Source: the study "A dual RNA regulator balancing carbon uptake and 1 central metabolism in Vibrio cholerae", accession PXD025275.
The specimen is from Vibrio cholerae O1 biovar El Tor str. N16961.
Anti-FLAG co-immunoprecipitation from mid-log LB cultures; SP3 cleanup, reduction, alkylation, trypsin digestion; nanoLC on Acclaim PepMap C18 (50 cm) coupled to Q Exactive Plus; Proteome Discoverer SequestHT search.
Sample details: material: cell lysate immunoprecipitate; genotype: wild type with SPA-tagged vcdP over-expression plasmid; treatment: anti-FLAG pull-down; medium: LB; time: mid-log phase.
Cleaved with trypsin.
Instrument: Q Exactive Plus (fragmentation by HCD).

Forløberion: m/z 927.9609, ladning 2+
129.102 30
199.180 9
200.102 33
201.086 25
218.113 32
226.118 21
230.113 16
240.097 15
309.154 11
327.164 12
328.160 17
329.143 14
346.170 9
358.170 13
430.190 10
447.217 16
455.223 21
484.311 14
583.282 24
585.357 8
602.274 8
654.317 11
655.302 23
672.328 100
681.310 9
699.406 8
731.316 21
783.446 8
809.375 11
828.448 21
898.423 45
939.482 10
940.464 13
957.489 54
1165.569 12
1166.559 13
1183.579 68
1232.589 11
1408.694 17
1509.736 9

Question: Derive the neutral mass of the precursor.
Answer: Multiplying (m/z − 1.00728) by 2 gives a neutral mass of 1853.907 Da.

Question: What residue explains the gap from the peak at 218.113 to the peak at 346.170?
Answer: gap=128.057; residue=glutamine (Q); residue mass=128.059

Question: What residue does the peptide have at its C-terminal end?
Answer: Alanine (A)

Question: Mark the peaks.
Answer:
218.113: y2 +QA
346.170: y3 +Q
447.217: y4 +T
672.328: y6 +PQ
898.423: y8 +PE
484.311: b4
585.357: b5 +T
699.406: b6 +N
828.448: b7 +E
957.489: b8 +E
1183.579: b10 +PE
1408.694: b12 +PQ
1509.736: b13 +T
200.102: y2-H2O
201.086: y2-NH3
328.160: y3-H2O
329.143: y3-NH3
430.190: y4-NH3
654.317: y6-H2O
655.302: y6-NH3
939.482: b8-H2O
940.464: b8-NH3
1165.569: b10-H2O
1166.559: b10-NH3
199.180: a2
226.118: internal PQ
230.113: internal QT
309.154: internal PQT-H2O
327.164: internal PQT
358.170: internal QTQ
455.223: internal PQTQ
583.282: internal PQTQQ

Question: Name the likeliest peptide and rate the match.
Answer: LLKETNEEPEPQTQQA (prob. 0.99)

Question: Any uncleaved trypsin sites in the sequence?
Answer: The number of missed sites is 1: after K3.

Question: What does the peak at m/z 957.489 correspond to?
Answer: You are looking at b8 at m/z 957.489, which corresponds to the first 8 residues (LLKETNEE), charge 1+.

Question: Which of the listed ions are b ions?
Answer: b4, b5, b6, b7, b8, b10, b12 and b13.